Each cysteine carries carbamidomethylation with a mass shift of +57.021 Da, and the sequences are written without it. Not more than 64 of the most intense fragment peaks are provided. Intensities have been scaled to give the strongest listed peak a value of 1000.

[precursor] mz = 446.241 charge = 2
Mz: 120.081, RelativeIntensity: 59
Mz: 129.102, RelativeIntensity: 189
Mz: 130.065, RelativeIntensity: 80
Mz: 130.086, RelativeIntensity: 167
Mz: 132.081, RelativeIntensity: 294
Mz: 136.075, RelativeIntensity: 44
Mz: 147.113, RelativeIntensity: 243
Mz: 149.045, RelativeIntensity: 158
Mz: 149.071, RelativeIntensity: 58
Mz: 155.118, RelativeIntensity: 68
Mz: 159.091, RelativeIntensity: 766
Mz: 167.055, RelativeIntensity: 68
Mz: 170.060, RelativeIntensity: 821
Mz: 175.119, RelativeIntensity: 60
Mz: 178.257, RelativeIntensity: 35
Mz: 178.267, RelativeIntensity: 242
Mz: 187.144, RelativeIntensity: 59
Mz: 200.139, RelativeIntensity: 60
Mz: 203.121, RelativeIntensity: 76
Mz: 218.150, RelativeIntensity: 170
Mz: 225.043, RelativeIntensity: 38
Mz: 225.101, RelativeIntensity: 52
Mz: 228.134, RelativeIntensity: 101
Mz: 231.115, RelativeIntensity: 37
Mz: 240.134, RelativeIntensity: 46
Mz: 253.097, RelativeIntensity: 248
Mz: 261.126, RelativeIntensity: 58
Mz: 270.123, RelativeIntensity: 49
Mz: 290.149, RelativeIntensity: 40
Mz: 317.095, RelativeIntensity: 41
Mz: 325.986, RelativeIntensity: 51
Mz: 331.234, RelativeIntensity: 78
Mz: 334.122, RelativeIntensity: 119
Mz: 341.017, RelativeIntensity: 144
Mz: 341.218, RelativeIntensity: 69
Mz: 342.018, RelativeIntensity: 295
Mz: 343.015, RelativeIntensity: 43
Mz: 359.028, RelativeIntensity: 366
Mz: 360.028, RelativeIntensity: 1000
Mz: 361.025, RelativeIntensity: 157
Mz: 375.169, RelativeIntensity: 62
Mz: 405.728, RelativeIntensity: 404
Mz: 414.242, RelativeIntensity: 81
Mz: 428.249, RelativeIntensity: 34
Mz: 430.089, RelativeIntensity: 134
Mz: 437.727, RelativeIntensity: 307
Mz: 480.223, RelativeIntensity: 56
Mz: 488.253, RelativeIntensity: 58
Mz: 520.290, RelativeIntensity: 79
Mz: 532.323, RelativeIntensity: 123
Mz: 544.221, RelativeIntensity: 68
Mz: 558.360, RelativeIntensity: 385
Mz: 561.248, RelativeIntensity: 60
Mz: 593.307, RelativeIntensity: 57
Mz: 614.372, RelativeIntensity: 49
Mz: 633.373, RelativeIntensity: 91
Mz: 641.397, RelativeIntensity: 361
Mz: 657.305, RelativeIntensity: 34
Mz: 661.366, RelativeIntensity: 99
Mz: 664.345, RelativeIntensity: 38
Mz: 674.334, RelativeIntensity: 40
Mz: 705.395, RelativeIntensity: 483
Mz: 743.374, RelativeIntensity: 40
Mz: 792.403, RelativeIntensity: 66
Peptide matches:
  WM(ox)LNLAK | 0.99
Molecular formula: C41H66N10O10S
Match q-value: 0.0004
Neutral mass: 890.467 Da
Residues the ladder does not order: L3-N4
Marked peaks:
ion	m/z
W immonium	159.09
y6	705.40
y5	558.36
y6-CH4SO	641.40
p-NH3++	437.73
y1	147.11
y1-H2O	129.10
y2	218.15
y1-NH3	130.09
b2	334.12
p-CH4SO++	414.24
y3	331.23
LNL internal	341.22
b4-NH3	544.22
M(ox)LN internal	375.17
b4	561.25
y2-H2O	200.14
M(ox)LNL internal	488.25
b2-CH4SO	270.12
b5	674.33
y4-NH3	428.25
b5-NH3	657.31

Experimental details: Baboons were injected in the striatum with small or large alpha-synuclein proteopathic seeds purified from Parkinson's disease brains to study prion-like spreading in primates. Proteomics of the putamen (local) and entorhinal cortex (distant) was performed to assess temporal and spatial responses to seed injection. Experimental condition: organism: Papio (baboon). Cleaved with trypsin. Fragmentation was carried out by HCD, with Orbitrap Fusion Lumos as the instrument.